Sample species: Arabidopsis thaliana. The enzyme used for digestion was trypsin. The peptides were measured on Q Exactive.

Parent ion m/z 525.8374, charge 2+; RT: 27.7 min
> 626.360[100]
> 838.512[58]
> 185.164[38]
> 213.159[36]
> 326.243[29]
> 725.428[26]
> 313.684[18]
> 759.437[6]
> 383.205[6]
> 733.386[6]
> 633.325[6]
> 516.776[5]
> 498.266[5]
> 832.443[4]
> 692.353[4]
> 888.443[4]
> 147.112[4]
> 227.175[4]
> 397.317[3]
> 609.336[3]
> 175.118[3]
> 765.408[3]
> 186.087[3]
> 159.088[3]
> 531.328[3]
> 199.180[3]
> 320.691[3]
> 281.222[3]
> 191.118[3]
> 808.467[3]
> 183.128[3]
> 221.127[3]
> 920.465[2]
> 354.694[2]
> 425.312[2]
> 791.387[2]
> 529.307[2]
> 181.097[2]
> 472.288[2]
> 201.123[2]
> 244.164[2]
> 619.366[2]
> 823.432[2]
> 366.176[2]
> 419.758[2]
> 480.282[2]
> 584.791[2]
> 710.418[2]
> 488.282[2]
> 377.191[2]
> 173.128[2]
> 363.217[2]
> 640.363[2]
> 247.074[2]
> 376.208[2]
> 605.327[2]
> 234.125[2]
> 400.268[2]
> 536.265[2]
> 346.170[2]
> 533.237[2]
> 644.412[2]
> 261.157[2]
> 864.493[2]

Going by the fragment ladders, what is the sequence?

Precursor record: m/z 525.8374 | charge 2+ | neutral mass 1049.660 Da.

y series, read from the C-terminus, starting from water plus a proton (19.018):
y1 147.112: +128.094 = K
y2 244.164: +97.052 = P
y3 400.268: +156.104 = R
y4 529.307: +129.039 = E
y5 626.360: +97.053 = P
y6 725.428: +99.068 = V
y7 838.512: +113.084 = L/I
Between the last y ion and the whole peptide (MH+): 212.16 = maybe L/I + V; order not shown

b ions in order from the N-terminus, measured from a proton (1.007):
b2 213.159: +212.152 = maybe L/I + V; order not shown
b3 326.243: +113.084 = L/I
b4 425.312: +99.069 = V

Sequence with mass gaps: {212.152}LVPERPK. L is written for L/I.

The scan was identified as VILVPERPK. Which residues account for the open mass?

Gap 212.152 -> VI (212.152)
The peptide's calculated mass is 1049.660 Da.

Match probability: 99%
Matched peaks: 147.112 -> y1, 185.164 -> a2, 199.180 -> int IL-CO, 213.159 -> b2, 227.175 -> int IL, 244.164 -> y2, 313.684 -> y5^2+, 326.243 -> b3, 363.217 -> y6^2+, 383.205 -> int PER, 397.317 -> a4, 400.268 -> y3, 419.758 -> y7^2+, 425.312 -> b4, 529.307 -> y4, 609.336 -> y5-NH3, 626.360 -> y5, 725.428 -> y6, 838.512 -> y7